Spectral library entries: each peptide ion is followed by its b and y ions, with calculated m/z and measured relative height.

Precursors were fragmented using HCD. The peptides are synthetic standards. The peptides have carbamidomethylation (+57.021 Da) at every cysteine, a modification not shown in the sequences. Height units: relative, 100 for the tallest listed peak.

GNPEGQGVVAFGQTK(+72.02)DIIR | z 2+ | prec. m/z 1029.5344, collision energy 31
172.07|6 = b2
175.12|50 = y1
269.12|4 = b3
288.20|10 = y2
398.17|10 = b4
401.29|9 = y3
455.19|7 = b5
516.31|5 = y4
583.25|13 = b6
610.84|4 = y10^2
640.27|7 = b7
716.43|12 = y5
739.34|21 = b8
771.88|5 = b15^2
802.44|1 = y14^2
817.48|12 = y6
830.95|2 = y15^2
838.41|14 = b9
909.44|9 = b10
942.48|9 = b18^2
944.00|84 = y17^2
945.54|8 = y7
1001.02|8 = y18^2
1002.56|63 = y8
1056.51|7 = b11
1113.53|1 = b12
1149.63|52 = y9
1220.66|100 = y10
1319.73|78 = y11
1418.80|17 = y12
1475.82|46 = y13
1660.90|17 = y15
1789.94|1 = y16
1887.00|2 = y17

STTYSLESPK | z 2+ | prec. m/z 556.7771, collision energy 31
147.11|31 = y1
189.09|30 = b2
244.17|100 = y2
331.20|20 = y3
412.21|17 = y7^2
460.24|19 = y4
573.32|16 = y5
653.31|2 = b6
660.36|54 = y6
823.42|23 = y7
924.47|59 = y8

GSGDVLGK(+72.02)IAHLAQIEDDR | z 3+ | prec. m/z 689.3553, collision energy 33
145.06|24 = b2
175.12|29 = y1
202.08|7 = b3
290.15|56 = y2
317.11|40 = b4
388.18|16 = y6^2
405.17|10 = y3
416.18|20 = b5
529.26|5 = b6
534.22|9 = y4
548.77|19 = y9^2
554.29|2 = b11^2
584.29|12 = y10^2
640.83|12 = y11^2
647.30|12 = y5
740.89|19 = y12^2
769.40|100 = y13^2
775.36|18 = y6
825.94|75 = y14^2
846.40|68 = y7
875.48|19 = y15^2
932.99|5 = y16^2
959.48|50 = y8
961.50|11 = y17^2
1096.54|48 = y9
1167.58|52 = y10
1280.66|19 = y11
1537.80|4 = y13

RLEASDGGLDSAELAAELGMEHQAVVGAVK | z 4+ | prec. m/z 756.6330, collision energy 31
147.11|24 = y1
246.18|22 = y2
270.19|5 = b2
279.16|1 = b5^2
317.22|5 = y3
365.18|6 = b7^2
374.24|23 = y4
393.69|20 = b8^2
399.24|16 = b3
450.23|26 = b9^2
454.77|8 = y9^2
470.27|19 = b4
473.31|25 = y5
507.75|14 = b10^2
519.29|5 = y10^2
537.28|1 = y16^3
551.26|23 = b11^2
557.30|18 = b5
572.38|17 = y6
574.98|5 = y17^3
584.81|12 = y11^2
586.78|5 = b12^2
613.32|35 = y12^2
643.41|9 = y7
651.30|23 = b13^2
669.86|34 = y13^2
672.33|27 = b6
707.84|3 = b14^2
729.35|18 = b7
743.36|16 = b15^2
769.90|71 = y15^2
771.47|17 = y8
778.88|1 = b16^2
786.37|100 = b8
805.42|76 = y16^2
861.96|47 = y17^2
899.46|35 = b9
908.53|16 = y9
926.49|30 = y18^2
962.00|9 = y19^2
1005.52|7 = y20^2
1014.49|24 = b10
1037.57|10 = y10
1058.50|1 = b21^2
1063.03|9 = y21^2
1101.52|19 = b11
1168.61|1 = y11
1172.55|8 = b12
1225.64|23 = y12
1301.60|28 = b13
1338.72|11 = y13
1377.67|1 = y28^2
1389.67|1 = b28^2
1414.68|2 = b14
1467.76|9 = y14
1485.72|1 = b15
1538.80|5 = y15
1609.84|1 = y16

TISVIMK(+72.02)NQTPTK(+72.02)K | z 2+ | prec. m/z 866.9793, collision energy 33
147.11|34 = y1
215.14|61 = b2
302.17|44 = b3
347.23|33 = y2
401.24|25 = b4
448.28|7 = y3
545.33|100 = y4
646.38|23 = y5
888.48|28 = y7
1088.59|15 = y8

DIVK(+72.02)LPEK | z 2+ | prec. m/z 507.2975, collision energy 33
147.11|23 = y1
229.12|39 = b2
276.16|5 = y2
328.19|3 = b3
373.21|100 = y3
393.24|13 = y6^2
486.29|34 = y4
528.30|3 = b4
686.41|46 = y5
785.48|70 = y6

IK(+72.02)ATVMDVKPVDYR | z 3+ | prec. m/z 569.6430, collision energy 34
175.12|13 = y1
314.21|19 = b2
325.17|5 = y5^2
338.18|100 = y2
385.24|9 = b3
389.22|4 = y6^2
453.21|4 = y3
486.29|3 = b4
496.26|1 = y8^2
552.28|4 = y4
561.78|5 = y9^2
585.36|4 = b5
611.32|6 = y10^2
649.33|80 = y5
661.84|5 = y11^2
697.36|11 = y12^2
777.43|19 = y6
797.42|3 = y13^2
831.43|2 = b7
876.49|13 = y7
991.52|16 = y8
1122.56|17 = y9
1221.63|3 = y10
1322.68|3 = y11

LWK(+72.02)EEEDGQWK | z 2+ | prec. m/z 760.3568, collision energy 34
147.11|20 = y1
300.17|32 = b2
333.19|31 = y2
500.29|16 = b3
518.27|42 = y4
610.78|8 = y9^2
629.33|4 = b4
633.30|20 = y5
703.81|5 = y10^2
762.34|21 = y6
891.38|38 = y7
1020.43|79 = y8
1220.54|100 = y9
1406.62|6 = y10

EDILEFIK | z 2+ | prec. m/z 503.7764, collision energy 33
147.11|45 = y1
245.08|29 = b2
260.20|34 = y2
325.20|4 = y5^2
358.16|4 = b3
381.74|2 = y6^2
407.27|47 = y3
471.24|5 = b4
536.31|77 = y4
649.39|100 = y5
762.48|23 = y6
877.50|9 = y7

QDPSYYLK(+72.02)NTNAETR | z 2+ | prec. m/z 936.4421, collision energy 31
175.12|72 = y1
244.09|47 = b2
276.17|13 = y2
341.15|14 = b3
405.21|6 = y3
476.25|5 = y4
503.25|4 = y8^2
590.29|27 = y5
691.34|51 = y6
754.30|12 = b6
805.38|46 = y7
814.90|44 = y13^2
1005.50|100 = y8
1118.58|53 = y9
1181.55|6 = b9
1281.64|80 = y10
1282.59|7 = b10
1444.71|22 = y11
1531.74|4 = y12
1628.79|10 = y13

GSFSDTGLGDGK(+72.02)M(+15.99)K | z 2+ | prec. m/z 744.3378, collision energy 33
145.06|9 = b2
147.11|26 = y1
292.13|9 = b3
294.15|22 = y2
379.16|10 = b4
551.29|50 = y4
595.24|9 = b6
652.26|5 = b7
666.31|14 = y5
671.28|4 = b13^2
723.33|100 = y6
836.42|22 = y7
893.44|63 = y8
994.49|44 = y9
1109.51|29 = y10
1196.55|38 = y11

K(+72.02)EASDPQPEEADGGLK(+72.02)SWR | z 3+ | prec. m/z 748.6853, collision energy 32
175.12|60 = y1
302.13|7 = b5^2
324.68|2 = y4^2
330.17|83 = b2
350.66|5 = b6^2
361.20|27 = y2
381.22|5 = y5^2
401.20|44 = b3
414.69|6 = b7^2
438.24|1 = y7^2
448.23|65 = y3
488.24|15 = b4
495.75|1 = y8^2
527.74|5 = b9^2
595.79|3 = y10^2
603.26|100 = b5
648.35|33 = y4
700.31|19 = b6
708.84|52 = y12^2
761.43|15 = y5
772.87|2 = y13^2
818.45|23 = y6
828.37|73 = b7
875.47|72 = y7
922.43|3 = y16^2
925.43|1 = b8
942.43|2 = b17^2
957.95|2 = y17^2
990.50|52 = y8
1035.47|1 = b18^2
1061.54|43 = y9
1183.51|1 = b10
1190.58|36 = y10
1254.55|3 = b11
1319.62|11 = y11
1369.58|1 = b12
1416.68|31 = y12

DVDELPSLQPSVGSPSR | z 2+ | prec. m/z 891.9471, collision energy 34
175.12|79 = y1
215.10|41 = b2
330.13|54 = b3
359.20|19 = y3
459.17|34 = b4
786.41|98 = y8
1211.64|100 = y12

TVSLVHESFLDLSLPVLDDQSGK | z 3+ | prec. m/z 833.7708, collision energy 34
147.11|8 = y1
201.12|25 = b2
204.13|5 = y2
288.16|3 = b3
291.17|6 = y3
401.24|4 = b4
419.22|8 = y4
479.75|21 = y9^2
534.25|11 = y5
614.81|4 = b11^2
637.37|4 = b6
649.28|15 = y6
762.36|33 = y7
766.41|7 = b7
771.41|4 = b14^2
853.44|7 = b8
861.43|14 = y8
958.48|100 = y9
1000.50|10 = y18^2
1000.51|10 = b9
1071.57|7 = y10
1113.59|8 = b10
1158.60|5 = y11
1228.62|27 = b11
1341.70|5 = b12
1428.74|5 = b13